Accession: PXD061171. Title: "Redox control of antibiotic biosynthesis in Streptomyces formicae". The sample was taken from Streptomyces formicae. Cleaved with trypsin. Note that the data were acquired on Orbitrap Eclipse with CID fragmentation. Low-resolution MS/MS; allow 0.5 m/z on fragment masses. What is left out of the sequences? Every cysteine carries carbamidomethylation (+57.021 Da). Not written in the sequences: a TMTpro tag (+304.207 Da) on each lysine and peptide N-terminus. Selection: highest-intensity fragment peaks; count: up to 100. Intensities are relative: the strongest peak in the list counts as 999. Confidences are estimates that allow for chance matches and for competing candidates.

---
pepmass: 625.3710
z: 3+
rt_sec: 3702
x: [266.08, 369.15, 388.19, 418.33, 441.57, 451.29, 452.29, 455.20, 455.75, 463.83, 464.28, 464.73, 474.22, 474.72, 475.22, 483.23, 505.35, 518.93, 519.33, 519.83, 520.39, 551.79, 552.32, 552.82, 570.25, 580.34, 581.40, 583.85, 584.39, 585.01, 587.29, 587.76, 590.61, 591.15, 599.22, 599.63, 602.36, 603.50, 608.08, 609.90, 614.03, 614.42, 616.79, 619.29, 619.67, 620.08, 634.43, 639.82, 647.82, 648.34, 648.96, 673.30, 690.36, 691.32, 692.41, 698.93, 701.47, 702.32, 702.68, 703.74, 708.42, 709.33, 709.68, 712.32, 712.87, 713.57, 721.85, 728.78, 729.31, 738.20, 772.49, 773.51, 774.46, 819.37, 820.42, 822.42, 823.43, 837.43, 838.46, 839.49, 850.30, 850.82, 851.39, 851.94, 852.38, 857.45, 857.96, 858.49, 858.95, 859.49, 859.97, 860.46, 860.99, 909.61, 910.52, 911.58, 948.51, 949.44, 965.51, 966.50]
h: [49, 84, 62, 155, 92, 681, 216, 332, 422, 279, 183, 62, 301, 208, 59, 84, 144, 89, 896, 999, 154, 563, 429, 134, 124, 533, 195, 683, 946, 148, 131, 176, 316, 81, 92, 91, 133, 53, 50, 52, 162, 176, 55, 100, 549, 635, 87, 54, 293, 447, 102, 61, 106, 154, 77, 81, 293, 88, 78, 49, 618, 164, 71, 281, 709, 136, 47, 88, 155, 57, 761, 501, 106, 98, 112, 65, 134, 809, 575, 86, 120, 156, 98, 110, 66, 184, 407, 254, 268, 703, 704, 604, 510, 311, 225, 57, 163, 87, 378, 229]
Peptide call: ILAVAHQEQEK
Chance of being right: 0.99
Other candidates: none found
PTMs: only the fixed ones
Elemental formula: C71[13C]14H142N18[15N]4O24
Monoisotopic mass: 1873.0918 Da
Precursor error: -0.4 ppm
Share of listed intensity explained: 42%
Backbone bonds with an ion: 9 of 10
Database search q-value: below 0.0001
Protein match: Glutamine--fructose-6-phosphate aminotransferase [isomerizing] (glmS, A0ABY3WT62)
Position in protein: 549-559
Organism: Streptomyces formicae
Neutral mass: 1873.091 Da
Interpreted peaks:
418.33	b1
451.29	y1
452.29	y1 isotope
455.75	b6(2+)
483.23	y5(2+)
519.33	b7(2+)
551.79	y6(2+)
580.34	y2
581.40	y2 isotope
583.85	b8(2+)
587.76	y7(2+)
602.36	b3
603.50	b3 isotope
619.67	precursor-H2O(3+)
648.34	b9(2+)
690.36	y3-H2O
701.47	b4
702.32	b4 isotope
708.42	y3
709.33	y3 isotope
712.87	b10(2+)
772.49	b5
820.42	y4-NH3
837.43	y4
909.61	b6
910.52	b6 isotope
965.51	y5
966.50	y5 isotope